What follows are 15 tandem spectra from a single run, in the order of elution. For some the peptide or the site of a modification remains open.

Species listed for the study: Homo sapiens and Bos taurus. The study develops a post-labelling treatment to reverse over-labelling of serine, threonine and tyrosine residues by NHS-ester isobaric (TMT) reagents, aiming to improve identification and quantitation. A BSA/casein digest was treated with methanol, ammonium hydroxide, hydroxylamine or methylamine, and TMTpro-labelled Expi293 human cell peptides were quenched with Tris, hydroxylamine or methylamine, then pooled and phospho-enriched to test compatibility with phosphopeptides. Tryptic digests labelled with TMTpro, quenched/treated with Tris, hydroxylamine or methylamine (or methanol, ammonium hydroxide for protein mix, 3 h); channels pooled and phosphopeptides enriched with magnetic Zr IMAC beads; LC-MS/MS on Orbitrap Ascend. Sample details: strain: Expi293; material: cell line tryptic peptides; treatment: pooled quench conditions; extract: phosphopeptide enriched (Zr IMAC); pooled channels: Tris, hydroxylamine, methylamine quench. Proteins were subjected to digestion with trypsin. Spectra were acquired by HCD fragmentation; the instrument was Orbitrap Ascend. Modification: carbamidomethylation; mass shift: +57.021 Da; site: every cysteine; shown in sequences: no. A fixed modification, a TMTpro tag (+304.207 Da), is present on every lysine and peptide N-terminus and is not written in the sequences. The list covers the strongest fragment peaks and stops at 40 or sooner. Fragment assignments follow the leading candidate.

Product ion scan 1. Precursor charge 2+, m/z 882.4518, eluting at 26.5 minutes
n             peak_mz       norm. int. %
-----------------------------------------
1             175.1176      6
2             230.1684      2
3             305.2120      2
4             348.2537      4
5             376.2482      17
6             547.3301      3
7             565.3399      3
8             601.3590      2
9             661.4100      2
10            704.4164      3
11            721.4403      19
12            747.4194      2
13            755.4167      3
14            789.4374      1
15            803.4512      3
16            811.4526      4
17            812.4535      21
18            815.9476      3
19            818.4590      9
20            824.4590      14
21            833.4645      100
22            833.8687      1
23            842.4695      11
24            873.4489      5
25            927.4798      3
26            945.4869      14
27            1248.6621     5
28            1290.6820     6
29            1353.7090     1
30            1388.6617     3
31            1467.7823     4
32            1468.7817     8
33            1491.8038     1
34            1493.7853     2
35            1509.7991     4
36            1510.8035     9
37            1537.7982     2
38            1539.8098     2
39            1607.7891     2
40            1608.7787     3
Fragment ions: 175.1176: y1; 721.4403: y6; 1388.6617: y12; 376.2482: b1; 601.3590: b3; 789.4374: b5; 704.4164: y6-NH3; 1290.6820: y12-H3PO4; 945.4869: b7-H3PO4; 1491.8038: b12-H3PO4; 348.2537: a1; 833.4645: precursor-H3PO4 2+; 873.4489: precursor-H2O 2+; 547.3301: int. PPPVR; 305.2120: cleaved tag
Best candidate: APQTSSS[Phospho]PPPVRR
ID confidence: 80%
Runners-up: APQTSS[Phospho]SPPPVRR (5%)
The site of the modification is ambiguous.
Taxon: Homo sapiens; Neutral mass: 1762.889 Da

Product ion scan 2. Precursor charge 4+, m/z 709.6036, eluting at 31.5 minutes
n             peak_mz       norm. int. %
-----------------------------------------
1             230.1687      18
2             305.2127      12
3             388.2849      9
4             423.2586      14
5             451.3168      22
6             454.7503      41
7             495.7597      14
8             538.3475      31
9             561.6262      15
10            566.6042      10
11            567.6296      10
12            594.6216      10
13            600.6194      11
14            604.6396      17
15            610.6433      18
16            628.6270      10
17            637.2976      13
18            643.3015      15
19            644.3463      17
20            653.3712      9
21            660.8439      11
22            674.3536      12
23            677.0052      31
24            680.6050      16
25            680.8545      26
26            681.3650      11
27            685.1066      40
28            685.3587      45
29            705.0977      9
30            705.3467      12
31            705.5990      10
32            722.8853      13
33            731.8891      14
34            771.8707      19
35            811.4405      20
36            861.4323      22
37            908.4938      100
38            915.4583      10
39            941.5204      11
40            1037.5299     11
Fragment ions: 451.3168: y1; 538.3475: y2; 653.3712: y3; 811.4405: y5; 908.4938: y6; 454.7503: y6 2+; 1037.5299: y7; 566.6042: b12 3+; 643.3015: b14 3+; 423.2586: b5-H3PO4 2+; 681.3650: b10-H3PO4 2+; 731.8891: b11-H3PO4 2+; 771.8707: b11-H2O 2+; 915.4583: b14-H3PO4 2+; 685.1066: precursor-H3PO4 4+; 705.0977: precursor-H2O 4+; 705.3467: precursor-NH3 4+; 305.2127: cleaved tag; 685.3587: precursor-H3PO4 4+ M+1; 705.5990: precursor-NH3 4+ M+1
Best candidate: LTRTS[Phospho]GETTQTHTEPTGDSK
ID confidence: 65%
Runners-up: LTRT[Phospho]SGETTQTHTEPTGDSK (10%); LT[Phospho]RTSGETTQTHTEPTGDSK (10%); LTRTSGETT[Phospho]QTHTEPTGDSK (5%)
The site of the modification is ambiguous.
Taxon: Homo sapiens; Neutral mass: 2834.385 Da

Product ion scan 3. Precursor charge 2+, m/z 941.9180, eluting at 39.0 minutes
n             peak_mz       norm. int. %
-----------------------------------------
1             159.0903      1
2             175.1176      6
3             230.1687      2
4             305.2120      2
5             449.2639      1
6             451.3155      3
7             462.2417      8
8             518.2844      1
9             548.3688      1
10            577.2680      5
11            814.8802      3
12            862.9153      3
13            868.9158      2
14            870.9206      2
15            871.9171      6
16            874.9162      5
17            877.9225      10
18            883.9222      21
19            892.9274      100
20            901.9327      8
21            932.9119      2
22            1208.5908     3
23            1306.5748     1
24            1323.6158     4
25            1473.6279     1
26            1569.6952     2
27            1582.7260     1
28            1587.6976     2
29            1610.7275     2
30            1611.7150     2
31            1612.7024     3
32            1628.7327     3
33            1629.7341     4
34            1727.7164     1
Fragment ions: 175.1176: y1; 462.2417: y3; 577.2680: y4; 449.2639: b2; 1306.5748: b9; 518.2844: b3-H3PO4; 1208.5908: b9-H3PO4; 1323.6158: b10-H3PO4; 1610.7275: b12-H3PO4; 892.9274: precursor-H3PO4 2+; 932.9119: precursor-H2O 2+; 159.0903: immonium W; 305.2120: cleaved tag
Best candidate: GSS[Phospho]FQSGRDDTWR
ID confidence: 50%
Runners-up: GSSFQS[Phospho]GRDDTWR (40%)
The site of the modification is ambiguous.
Taxon: Homo sapiens; Neutral mass: 1881.821 Da

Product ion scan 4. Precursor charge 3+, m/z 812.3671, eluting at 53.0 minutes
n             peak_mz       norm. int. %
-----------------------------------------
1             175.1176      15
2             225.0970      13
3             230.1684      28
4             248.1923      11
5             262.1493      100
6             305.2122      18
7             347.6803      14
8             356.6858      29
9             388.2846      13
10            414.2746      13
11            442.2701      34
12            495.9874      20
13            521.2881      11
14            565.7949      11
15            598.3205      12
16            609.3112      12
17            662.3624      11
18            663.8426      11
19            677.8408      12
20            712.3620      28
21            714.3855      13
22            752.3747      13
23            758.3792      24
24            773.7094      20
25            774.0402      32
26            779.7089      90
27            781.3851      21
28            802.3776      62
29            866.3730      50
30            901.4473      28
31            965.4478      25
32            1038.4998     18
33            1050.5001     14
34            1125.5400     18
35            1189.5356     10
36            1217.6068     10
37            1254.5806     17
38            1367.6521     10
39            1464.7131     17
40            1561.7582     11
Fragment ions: 175.1176: y1; 262.1493: y2; 866.3730: y7; 965.4478: y8; 1189.5356: y10; 442.2701: b1; 802.3776: y7-CH4SO; 901.4473: y8-CH4SO; 1125.5400: y10-CH4SO; 1254.5806: y11-CH4SO; 1367.6521: y12-CH4SO; 1464.7131: y13-CH4SO; 1561.7582: y14-CH4SO; 598.3205: b3-H3PO4; 712.3620: b4-H3PO4; 356.6858: b4-H3PO4 2+; 1038.4998: b16-H3PO4 2+; 414.2746: a1; 779.7089: precursor-H3PO4 3+; 225.0970: int. SH; 305.2122: cleaved tag
Best candidate: HSS[Phospho]NPPLESHVGWVM[Oxidation]DSR
ID confidence: 60%
Runners-up: HS[Phospho]SNPPLESHVGWVM[Oxidation]DSR (25%)
The site of the modification is ambiguous.
Neutral mass: 2434.079 Da

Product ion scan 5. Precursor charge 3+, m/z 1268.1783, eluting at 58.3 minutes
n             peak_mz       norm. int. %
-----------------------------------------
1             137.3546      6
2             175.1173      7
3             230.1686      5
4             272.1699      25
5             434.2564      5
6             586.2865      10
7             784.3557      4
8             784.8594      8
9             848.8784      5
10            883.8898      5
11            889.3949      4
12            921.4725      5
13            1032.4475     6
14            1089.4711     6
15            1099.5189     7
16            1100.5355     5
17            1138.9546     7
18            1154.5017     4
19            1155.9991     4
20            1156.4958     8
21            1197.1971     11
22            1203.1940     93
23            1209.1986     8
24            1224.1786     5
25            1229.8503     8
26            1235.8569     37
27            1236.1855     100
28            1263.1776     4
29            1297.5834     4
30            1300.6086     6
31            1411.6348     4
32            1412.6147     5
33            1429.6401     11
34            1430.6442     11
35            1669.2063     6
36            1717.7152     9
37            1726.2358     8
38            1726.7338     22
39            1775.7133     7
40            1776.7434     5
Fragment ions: 175.1173: y1; 272.1699: y2; 586.2865: y5; 889.3949: y8; 1099.5189: y10; 1300.6086: y13; 1429.6401: y14; 434.2564: b1; 921.4725: b6; 784.3557: b11 2+; 848.8784: b12 2+; 1411.6348: y14-H2O; 1412.6147: y14-NH3; 784.8594: b11 2+ M+1; 1430.6442: y14 M+1
Best candidate: ESESALMEDRDES[Phospho]EVS[Phospho]DEGGSPISSEGQEPR
ID confidence: 80%
Runners-up: other (20%)
Neutral mass: 3801.513 Da

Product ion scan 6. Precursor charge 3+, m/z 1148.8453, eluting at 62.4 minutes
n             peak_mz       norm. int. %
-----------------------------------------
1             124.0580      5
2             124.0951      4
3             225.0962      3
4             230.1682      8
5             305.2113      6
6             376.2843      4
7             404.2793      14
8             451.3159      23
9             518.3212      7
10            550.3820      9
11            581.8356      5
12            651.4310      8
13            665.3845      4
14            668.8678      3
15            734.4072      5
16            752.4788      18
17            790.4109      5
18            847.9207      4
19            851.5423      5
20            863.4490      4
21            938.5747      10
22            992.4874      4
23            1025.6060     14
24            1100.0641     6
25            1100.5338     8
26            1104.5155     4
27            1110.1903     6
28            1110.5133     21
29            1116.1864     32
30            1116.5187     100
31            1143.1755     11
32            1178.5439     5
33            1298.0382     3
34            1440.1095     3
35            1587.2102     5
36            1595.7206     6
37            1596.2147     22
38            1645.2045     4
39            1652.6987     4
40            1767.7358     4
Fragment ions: 451.3159: y1; 550.3820: y2; 651.4310: y3; 752.4788: y4; 851.5423: y5; 938.5747: y6; 1025.6060: y7; 581.8356: y8 2+; 668.8678: y10 2+; 790.4109: y12 2+; 847.9207: y13 2+; 404.2793: b1; 518.3212: b2; 665.3845: b3; 734.4072: b4-H3PO4; 863.4490: b5-H3PO4; 992.4874: b6-H3PO4; 1178.5439: b8-H3PO4; 1652.6987: b12-H3PO4; 1767.7358: b13-H3PO4; 1298.0382: b21-H3PO4 2+; 376.2843: a1; 1116.1864: precursor-H3PO4 3+; 1143.1755: precursor-NH3 3+; 225.0962: int. SH; 305.2113: cleaved tag; 1116.5187: precursor-H3PO4 3+ M+1
Best candidate: VNFS[Phospho]EEGETEEDDQDSSHSSVTTVK
ID confidence: 99%
Runners-up: none
Formula: C127[13C]14H221N32[15N]4O61P; Bond coverage: 14 of 24; Taxon: Homo sapiens; Neutral mass: 3443.514 Da; Order taken from the database: S4-D12, Q14-D15

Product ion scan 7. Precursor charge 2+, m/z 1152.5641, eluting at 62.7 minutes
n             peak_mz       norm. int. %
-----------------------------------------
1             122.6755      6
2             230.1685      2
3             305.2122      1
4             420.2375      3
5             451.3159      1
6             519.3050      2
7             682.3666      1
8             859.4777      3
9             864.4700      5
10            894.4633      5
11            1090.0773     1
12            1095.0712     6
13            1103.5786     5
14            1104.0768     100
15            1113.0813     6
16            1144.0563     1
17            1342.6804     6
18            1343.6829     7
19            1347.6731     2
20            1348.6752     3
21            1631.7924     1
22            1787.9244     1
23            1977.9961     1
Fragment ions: 451.3159: y1; 859.4777: y5; 1342.6804: y9; 420.2375: b1; 519.3050: b2; 682.3666: b3; 864.4700: b5-H3PO4; 1347.6731: b9-H3PO4; 1103.5786: precursor-H3PO4 2+; 1144.0563: precursor-NH3 2+; 305.2122: cleaved tag; 1343.6829: y9 M+1; 1348.6752: b9-H3PO4 M+1
Best candidate: DVYLS[Phospho]PRDDGYSTK
ID confidence: 90%
Runners-up: none
Formula: C86[13C]14H157N20[15N]4O35P; Bond coverage: 6 of 13; Neutral mass: 2303.114 Da; Order taken from the database: L4-S5, P6-D9, G10-T13

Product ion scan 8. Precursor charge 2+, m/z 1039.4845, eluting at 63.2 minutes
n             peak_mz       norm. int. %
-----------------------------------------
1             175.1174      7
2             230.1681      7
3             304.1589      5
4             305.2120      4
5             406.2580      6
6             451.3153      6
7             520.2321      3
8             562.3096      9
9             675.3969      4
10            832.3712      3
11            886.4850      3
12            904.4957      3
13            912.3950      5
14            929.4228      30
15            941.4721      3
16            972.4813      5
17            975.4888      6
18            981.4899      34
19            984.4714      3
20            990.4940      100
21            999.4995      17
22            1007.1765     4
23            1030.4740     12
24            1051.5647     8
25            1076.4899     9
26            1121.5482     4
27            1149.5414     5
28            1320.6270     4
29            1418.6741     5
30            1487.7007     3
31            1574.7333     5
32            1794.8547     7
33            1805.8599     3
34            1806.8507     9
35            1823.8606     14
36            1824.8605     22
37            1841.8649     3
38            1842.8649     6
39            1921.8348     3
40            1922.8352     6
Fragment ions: 175.1174: y1; 304.1589: y2; 520.2321: y4; 832.3712: y7; 929.4228: y8; 1076.4899: y9; 1418.6741: y12; 406.2580: b1; 1149.5414: b7; 912.3950: y8-NH3; 1487.7007: y13-H3PO4; 1574.7333: y14-H3PO4; 562.3096: b3-H3PO4; 675.3969: b4-H3PO4; 904.4957: b6-H3PO4; 984.4714: b6-H2O; 1051.5647: b7-H3PO4; 1805.8599: b14-H3PO4; 1121.5482: a7; 990.4940: precursor-H3PO4 2+; 1030.4740: precursor-H2O 2+; 305.2120: cleaved tag
Best candidate: TSS[Phospho]LTQFPPSQSEER
ID confidence: 85%
Runners-up: TS[Phospho]SLTQFPPSQSEER (15%)
The site of the modification is ambiguous.
Formula: C79[13C]7H138N21[15N]2O34P; Bond coverage: 8 of 14; Taxon: Homo sapiens; Neutral mass: 2076.954 Da; Order taken from the database: S2-S3, L4-Q6, P9-Q11, S12-E13

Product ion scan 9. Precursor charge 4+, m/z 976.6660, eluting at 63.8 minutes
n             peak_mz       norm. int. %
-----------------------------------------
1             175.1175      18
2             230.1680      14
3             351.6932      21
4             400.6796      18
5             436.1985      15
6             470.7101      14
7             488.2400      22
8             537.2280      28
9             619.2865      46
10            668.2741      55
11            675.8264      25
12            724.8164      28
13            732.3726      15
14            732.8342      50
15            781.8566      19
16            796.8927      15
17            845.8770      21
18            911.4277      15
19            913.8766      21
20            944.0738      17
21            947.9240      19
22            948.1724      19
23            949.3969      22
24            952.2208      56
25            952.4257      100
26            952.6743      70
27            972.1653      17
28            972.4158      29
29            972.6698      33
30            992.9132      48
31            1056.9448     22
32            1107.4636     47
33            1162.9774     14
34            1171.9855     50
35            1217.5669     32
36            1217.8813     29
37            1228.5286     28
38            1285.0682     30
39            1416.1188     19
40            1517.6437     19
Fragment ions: 175.1175: y1; 732.8342: y15 2+; 913.8766: y18 2+; 949.3969: y19 2+; 992.9132: y20 2+; 1056.9448: y21 2+; 1107.4636: y22 2+; 1171.9855: y23 2+; 1228.5286: y24 2+; 1285.0682: y25 2+; 1416.1188: y27 2+; 400.6796: b4 2+; 436.1985: b5 2+; 537.2280: b7 2+; 668.2741: b9 2+; 724.8164: b10 2+; 845.8770: b12 2+; 1162.9774: y23-H2O 2+; 351.6932: b4-H3PO4 2+; 470.7101: b6-H2O 2+; 488.2400: b7-H3PO4 2+; 619.2865: b9-H3PO4 2+; 675.8264: b10-H3PO4 2+; 732.3726: b11-H3PO4 2+; 796.8927: b12-H3PO4 2+; 972.1653: precursor-H2O 4+; 972.4158: precursor-NH3 4+; 972.6698: precursor-NH3 4+ M+1
Best candidate: RGS[Phospho]DASDFDLLETQSACSDTSESSAAGGQGNSRR
ID confidence: 90%
Runners-up: none
Formula: C144[13C]7H245N48[15N]2O67PS; Bond coverage: 13 of 33; Taxon: Homo sapiens; Neutral mass: 3902.635 Da; Order taken from the database: R1-D4, S6-D7, F8-D9, C17-D19, T20-R33

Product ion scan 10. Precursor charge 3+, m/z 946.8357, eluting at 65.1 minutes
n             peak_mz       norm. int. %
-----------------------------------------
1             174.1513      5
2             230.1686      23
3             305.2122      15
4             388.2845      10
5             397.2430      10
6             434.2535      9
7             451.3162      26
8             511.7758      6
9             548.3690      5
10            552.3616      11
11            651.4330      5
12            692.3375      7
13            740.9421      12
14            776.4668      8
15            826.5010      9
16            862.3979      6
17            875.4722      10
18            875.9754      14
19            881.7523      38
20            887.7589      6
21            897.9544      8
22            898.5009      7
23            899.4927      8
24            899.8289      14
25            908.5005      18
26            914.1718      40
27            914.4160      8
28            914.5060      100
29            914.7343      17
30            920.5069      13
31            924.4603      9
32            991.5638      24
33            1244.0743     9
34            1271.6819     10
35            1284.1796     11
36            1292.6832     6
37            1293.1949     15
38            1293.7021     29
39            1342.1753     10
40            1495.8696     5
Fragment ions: 451.3162: y1; 552.3616: y2; 651.4330: y3; 991.5638: y6; 740.9421: y8 2+; 776.4668: y9 2+; 434.2535: b1; 692.3375: b3; 924.4603: b11 2+; 862.3979: b5-H3PO4; 875.4722: b11-H3PO4 2+; 914.1718: precursor-H3PO4 3+; 305.2122: cleaved tag; 875.9754: b11-H3PO4 2+ M+1; 914.5060: precursor-H3PO4 3+ M+1
Best candidate: EEETS[Phospho]IDVAGKPNEVTK
ID confidence: 60%
Runners-up: EEET[Phospho]SIDVAGKPNEVTK (35%)
The site of the modification is ambiguous.
Taxon: Homo sapiens; Neutral mass: 2837.485 Da

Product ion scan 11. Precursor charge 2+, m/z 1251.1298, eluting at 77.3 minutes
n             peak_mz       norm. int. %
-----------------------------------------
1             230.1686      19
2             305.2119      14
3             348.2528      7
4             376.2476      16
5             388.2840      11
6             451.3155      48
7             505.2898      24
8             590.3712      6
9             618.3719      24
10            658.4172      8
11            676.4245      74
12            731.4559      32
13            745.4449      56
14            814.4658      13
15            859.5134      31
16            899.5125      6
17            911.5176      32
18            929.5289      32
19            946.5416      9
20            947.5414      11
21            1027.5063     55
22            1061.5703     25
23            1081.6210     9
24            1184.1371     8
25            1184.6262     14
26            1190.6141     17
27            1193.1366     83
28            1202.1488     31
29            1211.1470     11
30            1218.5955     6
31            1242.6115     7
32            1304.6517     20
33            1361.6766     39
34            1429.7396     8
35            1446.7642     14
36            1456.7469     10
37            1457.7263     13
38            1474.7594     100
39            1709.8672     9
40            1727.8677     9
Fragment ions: 451.3155: y1; 676.4245: y3; 1027.5063: y6; 376.2476: b1; 505.2898: b2; 618.3719: b3; 731.4559: b4; 859.5134: b5; 946.5416: b6; 1061.5703: b7; 1190.6141: b8; 1304.6517: b9; 1361.6766: b10; 1474.7594: b11; 658.4172: y3-H2O; 745.4449: y4-H3PO4; 1456.7469: b11-H2O; 1457.7263: b11-NH3; 1727.8677: b14-H3PO4; 348.2528: a1; 1446.7642: a11; 1202.1488: precursor-H3PO4 2+; 1242.6115: precursor-NH3 2+; 305.2119: cleaved tag; 947.5414: b6 M+1
Best candidate: AELLQSDENGIPSS[Phospho]PQK
ID confidence: 98%
Runners-up: none
Formula: C92[13C]14H176N23[15N]4O39P; Bond coverage: 13 of 16; Taxon: Homo sapiens; Neutral mass: 2500.245 Da; Order taken from the database: P12-S14, P15-Q16

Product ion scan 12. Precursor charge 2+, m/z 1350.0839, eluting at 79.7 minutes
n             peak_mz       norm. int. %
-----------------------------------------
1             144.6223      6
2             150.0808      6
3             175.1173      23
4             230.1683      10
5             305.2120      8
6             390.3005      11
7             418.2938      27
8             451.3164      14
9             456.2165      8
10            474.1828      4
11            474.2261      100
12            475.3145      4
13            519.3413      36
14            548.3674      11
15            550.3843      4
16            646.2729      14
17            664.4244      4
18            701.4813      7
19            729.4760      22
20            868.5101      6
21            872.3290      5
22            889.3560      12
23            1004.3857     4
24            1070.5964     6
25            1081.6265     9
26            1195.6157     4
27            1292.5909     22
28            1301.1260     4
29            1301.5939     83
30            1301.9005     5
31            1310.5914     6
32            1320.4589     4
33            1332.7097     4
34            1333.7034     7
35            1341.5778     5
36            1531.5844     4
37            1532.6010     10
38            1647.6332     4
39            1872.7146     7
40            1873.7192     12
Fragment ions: 175.1173: y1; 474.2261: y4; 646.2729: y6; 889.3560: y8; 1004.3857: y9; 418.2938: b1; 519.3413: b2; 729.4760: b4; 1070.5964: b7; 456.2165: y4-H2O; 872.3290: y8-NH3; 1531.5844: y14-H3PO4; 1872.7146: y17-H3PO4; 390.3005: a1; 701.4813: a4; 1341.5778: precursor-NH3 2+; 305.2120: cleaved tag; 1873.7192: y17-H3PO4 M+1
Best candidate: LTPLPEDNS[Phospho]MNVDQDGDPSDR
ID confidence: 90%
Runners-up: none
Formula: C101[13C]7H173N28[15N]2O46PS; Bond coverage: 9 of 20; Taxon: Homo sapiens; Neutral mass: 2698.153 Da; Order taken from the database: P3-L4, P5-D7, N8-V12, Q14-D15, G16-D17, P18-D20

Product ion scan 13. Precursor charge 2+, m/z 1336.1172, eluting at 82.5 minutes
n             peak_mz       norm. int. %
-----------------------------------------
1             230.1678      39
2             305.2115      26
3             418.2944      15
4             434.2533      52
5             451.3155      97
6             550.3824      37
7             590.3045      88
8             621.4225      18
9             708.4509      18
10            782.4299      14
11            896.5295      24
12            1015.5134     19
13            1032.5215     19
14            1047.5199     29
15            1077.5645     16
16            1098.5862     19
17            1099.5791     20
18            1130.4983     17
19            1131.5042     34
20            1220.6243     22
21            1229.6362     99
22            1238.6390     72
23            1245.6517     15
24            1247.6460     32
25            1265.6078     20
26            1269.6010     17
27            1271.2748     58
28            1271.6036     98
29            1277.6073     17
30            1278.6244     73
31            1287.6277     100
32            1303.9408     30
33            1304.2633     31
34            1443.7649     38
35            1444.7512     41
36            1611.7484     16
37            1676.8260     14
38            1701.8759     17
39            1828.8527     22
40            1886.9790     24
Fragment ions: 451.3155: y1; 550.3824: y2; 621.4225: y3; 708.4509: y4; 896.5295: y6; 1098.5862: y8; 1245.6517: y9; 1443.7649: y11; 434.2533: b1; 590.3045: b3-H3PO4; 1130.4983: b7-H3PO4; 305.2115: cleaved tag
Best candidate: ESS[Phospho]PLYS[Phospho]PTFSDSTSAVK
ID confidence: 80%
Runners-up: ESS[Phospho]PLY[Phospho]SPTFSDSTSAVK (10%); ES[Phospho]SPLYS[Phospho]PTFSDSTSAVK (5%)
The site of the modification is ambiguous.
Taxon: Homo sapiens; Neutral mass: 2670.220 Da

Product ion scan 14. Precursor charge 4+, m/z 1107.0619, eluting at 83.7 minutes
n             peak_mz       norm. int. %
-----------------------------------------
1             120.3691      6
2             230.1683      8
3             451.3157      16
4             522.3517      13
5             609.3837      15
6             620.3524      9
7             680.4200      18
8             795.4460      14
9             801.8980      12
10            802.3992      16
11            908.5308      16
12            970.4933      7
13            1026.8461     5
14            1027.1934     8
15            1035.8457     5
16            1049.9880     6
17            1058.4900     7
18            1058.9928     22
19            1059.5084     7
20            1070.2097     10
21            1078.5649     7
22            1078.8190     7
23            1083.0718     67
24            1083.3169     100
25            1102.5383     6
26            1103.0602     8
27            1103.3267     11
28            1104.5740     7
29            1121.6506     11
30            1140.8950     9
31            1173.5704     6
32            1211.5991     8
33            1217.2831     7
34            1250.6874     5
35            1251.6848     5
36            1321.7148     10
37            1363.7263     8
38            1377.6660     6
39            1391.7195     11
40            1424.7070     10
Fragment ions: 451.3157: y1; 522.3517: y2; 609.3837: y3; 680.4200: y4; 795.4460: y5; 908.5308: y6; 1250.6874: y10; 1321.7148: y11; 620.3524: b3; 1104.5740: b9; 1377.6660: b12; 801.8980: b14-H3PO4 2+; 802.3992: b14-H3PO4 2+ M+1; 1251.6848: y10 M+1
Best candidate: SLDGAAAVDSADRS[Phospho]PRPTSAPAITQGQVAEGGVLDASAK
ID confidence: 80%
Runners-up: other (20%)
Neutral mass: 4424.218 Da

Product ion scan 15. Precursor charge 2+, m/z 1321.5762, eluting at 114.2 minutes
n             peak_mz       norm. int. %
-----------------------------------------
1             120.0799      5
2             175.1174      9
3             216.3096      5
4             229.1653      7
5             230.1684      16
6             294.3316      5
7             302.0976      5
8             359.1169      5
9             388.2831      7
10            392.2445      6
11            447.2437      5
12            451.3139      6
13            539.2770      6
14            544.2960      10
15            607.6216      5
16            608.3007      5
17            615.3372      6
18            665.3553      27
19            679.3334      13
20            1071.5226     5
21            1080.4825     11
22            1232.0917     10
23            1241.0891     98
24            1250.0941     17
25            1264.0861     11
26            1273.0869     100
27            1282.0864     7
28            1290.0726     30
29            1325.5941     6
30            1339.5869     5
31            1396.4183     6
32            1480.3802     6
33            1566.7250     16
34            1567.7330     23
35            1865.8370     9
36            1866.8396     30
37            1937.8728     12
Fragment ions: 175.1174: y1; 665.3553: y5; 1080.4825: y9; 1566.7250: y13; 1865.8370: y16; 392.2445: b1; 539.2770: b2; 608.3007: b3-H3PO4; 679.3334: b4-H3PO4; 120.0799: immonium F; 1567.7330: y13 M+1
Best candidate: SM[Oxidation]S[Phospho]APSDLEMIGNEDLEFTR
ID confidence: 90%
Runners-up: none
Formula: C101[13C]7H174N25[15N]2O43PS2; Bond coverage: 7 of 19; Neutral mass: 2641.138 Da; Order taken from the database: S3-A4, P5-D7, L8-I11, G12-D15, L16-T19